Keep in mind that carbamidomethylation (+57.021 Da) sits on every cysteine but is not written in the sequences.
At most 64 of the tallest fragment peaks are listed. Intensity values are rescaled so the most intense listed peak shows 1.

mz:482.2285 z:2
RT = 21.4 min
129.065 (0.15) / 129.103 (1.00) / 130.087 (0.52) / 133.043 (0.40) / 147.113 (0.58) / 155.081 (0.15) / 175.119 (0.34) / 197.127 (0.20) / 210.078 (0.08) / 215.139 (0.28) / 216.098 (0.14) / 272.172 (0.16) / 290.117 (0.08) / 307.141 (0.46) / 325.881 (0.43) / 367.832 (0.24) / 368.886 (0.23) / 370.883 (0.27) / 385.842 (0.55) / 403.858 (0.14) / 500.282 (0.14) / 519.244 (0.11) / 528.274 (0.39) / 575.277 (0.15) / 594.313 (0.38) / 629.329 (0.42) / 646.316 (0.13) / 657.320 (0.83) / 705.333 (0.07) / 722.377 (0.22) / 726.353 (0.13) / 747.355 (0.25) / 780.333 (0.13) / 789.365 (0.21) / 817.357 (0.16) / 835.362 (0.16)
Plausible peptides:
#1 RLEEECK (confidence 60%)
Assigned peaks: 147.11 is y_1 | 307.14 is y_2 | 528.27 is b_4 | 657.32 is b_5 | 817.36 is b_6 | 129.10 is y_1-18 | 130.09 is y_1-17 | 290.12 is y_2-17 | 500.28 is a_4 | 629.33 is a_5 | 133.04 is imm C(cam)

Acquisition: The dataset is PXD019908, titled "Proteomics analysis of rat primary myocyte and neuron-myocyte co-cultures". The analysed material came from Rattus norvegicus. Sample conditions: material: neonatal cardiomyocyte and sympathetic neuron co-culture cells; treatment: co-culture with sympathetic stellate neurons. Peptides were generated by digestion with trypsin. Spectra were acquired on Q Exactive.